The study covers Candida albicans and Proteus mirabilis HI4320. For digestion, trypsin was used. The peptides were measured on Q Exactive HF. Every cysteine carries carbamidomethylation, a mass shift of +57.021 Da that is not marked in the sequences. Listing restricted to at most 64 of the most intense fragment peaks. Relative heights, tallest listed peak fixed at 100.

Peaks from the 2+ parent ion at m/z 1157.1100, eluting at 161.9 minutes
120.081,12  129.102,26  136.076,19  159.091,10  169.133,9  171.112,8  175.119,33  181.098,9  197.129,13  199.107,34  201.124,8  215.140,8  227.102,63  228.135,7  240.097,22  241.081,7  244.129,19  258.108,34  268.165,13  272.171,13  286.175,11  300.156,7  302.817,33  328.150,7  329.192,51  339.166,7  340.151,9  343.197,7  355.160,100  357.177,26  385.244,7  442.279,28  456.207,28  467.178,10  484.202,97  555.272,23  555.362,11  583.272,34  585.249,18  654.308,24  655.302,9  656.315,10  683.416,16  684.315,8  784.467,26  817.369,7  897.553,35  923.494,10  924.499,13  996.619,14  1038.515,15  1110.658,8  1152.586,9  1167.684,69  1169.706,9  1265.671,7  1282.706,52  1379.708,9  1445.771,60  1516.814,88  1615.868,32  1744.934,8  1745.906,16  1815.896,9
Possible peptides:
1. ITPEQEVAYDGNVLTQILGPR: near certain
PTMs: none
Theoretical neutral mass: 2312.2012 Da
Precursor mass error: +1.8 ppm
Explained intensity: 77%
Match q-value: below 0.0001
Observed mass: 2312.205 Da
Residues whose order the peaks leave open: I1-T2, P3-Q5
Annotated peaks: 136.076 (Y immonium), 171.112 (internal VA), 175.119 (y1), 181.098 (internal TP-H2O), 197.129 (b2-H2O), 199.107 (internal TP), 215.140 (b2), 227.102 (internal PE), 240.097 (internal EQ-H2O), 258.108 (internal EQ), 268.165 (internal LGP), 272.171 (y2), 300.156 (internal EVA), 328.150 (internal TPE), 329.192 (y3), 339.166 (internal QEV-H2O), 343.197 (internal LTQ), 355.160 (internal PEQ), 357.177 (internal QEV), 442.279 (y4), 456.207 (internal TPEQ), 484.202 (internal PEQE), 555.362 (y5), 583.272 (internal PEQEV), 654.308 (internal PEQEVA), 683.416 (y6), 784.467 (y7), 897.553 (y8), 996.619 (y9), 1110.658 (y10), 1167.684 (y11), 1265.671 (y12-NH3), 1282.706 (y12), 1445.771 (y13), 1516.814 (y14), 1615.868 (y15), 1744.934 (y16)